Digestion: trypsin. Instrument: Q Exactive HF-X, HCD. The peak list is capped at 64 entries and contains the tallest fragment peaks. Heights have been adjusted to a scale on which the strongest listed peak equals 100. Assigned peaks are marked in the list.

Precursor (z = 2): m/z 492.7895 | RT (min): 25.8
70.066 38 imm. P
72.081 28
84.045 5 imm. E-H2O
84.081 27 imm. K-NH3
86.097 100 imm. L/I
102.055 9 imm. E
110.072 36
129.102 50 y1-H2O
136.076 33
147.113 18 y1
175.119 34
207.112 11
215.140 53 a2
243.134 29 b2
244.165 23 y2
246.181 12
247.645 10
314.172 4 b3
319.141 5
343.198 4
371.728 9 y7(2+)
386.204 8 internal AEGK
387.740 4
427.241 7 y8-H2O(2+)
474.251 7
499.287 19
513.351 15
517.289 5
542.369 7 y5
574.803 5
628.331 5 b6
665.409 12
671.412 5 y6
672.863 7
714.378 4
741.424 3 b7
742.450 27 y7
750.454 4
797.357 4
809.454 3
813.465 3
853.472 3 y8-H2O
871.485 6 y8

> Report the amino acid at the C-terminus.
It is lysine (K).

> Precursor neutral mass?
Applying (m/z − 1.00728) × 2 yields 983.564 Da.

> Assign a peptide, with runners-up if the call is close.
LEAEGKIPK - confident, 99%

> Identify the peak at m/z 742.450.
The ion y7 accounts for m/z 742.450: the last 7 residues (AEGKIPK), charge 1+.

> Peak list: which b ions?
b2, b3, b6 and b7.

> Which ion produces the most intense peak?
You are looking at imm. L/I at m/z 86.097, which corresponds to the immonium ion of leucine or isoleucine.